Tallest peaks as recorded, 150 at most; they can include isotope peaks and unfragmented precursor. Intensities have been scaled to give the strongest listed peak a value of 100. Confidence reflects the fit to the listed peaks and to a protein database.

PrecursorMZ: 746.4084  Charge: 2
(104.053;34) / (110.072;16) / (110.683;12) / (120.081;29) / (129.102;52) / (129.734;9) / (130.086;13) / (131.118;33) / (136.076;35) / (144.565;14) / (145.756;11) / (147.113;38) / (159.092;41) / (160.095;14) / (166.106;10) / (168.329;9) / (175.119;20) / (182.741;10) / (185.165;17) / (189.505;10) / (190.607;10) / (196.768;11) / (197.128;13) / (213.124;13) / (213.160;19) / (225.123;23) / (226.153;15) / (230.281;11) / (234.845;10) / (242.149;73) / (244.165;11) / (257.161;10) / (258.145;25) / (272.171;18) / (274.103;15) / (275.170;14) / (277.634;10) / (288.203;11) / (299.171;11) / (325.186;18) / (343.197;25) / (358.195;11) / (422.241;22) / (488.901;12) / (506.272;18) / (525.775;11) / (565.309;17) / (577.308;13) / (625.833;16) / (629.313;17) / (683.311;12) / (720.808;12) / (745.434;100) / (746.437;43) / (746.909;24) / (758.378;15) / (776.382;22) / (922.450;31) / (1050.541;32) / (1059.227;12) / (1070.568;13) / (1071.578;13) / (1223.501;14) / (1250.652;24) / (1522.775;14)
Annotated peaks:
mz,ion
147.113,y1
275.170,y2
422.241,y3
922.450,y7
1050.541,y8
525.775,y8(2+)
1250.652,y10
625.833,y10(2+)
242.149,b2
343.197,b3
1070.568,b9
129.102,y1-H2O
130.086,y1-NH3
257.161,y2-H2O
258.145,y2-NH3
776.382,y6-NH3
225.123,b2-NH3
325.186,b3-H2O
120.081,imm(F)
1071.578,b9 M+1
Peptide: LQTVKEELEFQK (99%)
Mods: none
Molecular formula: C67H110N16O22
Monoisotopic mass: 1490.7981 Da
Error: +2.8 ppm
Matched intensity: 38%
Observed mass: 1490.802 Da

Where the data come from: Species of origin: Dicentrarchus labrax. European seabass juveniles were fed plant-based diets with four dietary methionine levels (0.77%, 1%, 1.36% and 1.66% w/w; 1% is the reference diet) for 85 days in triplicate tanks. Liver proteomes of three fish per tank (nine per diet) were compared by label-free shotgun proteomics to assess the hepatic response to methionine supplementation. Conditions of this sample: material: liver; time: 85 days of feeding. Proteins were subjected to digestion with trypsin. Instrument: Q Exactive.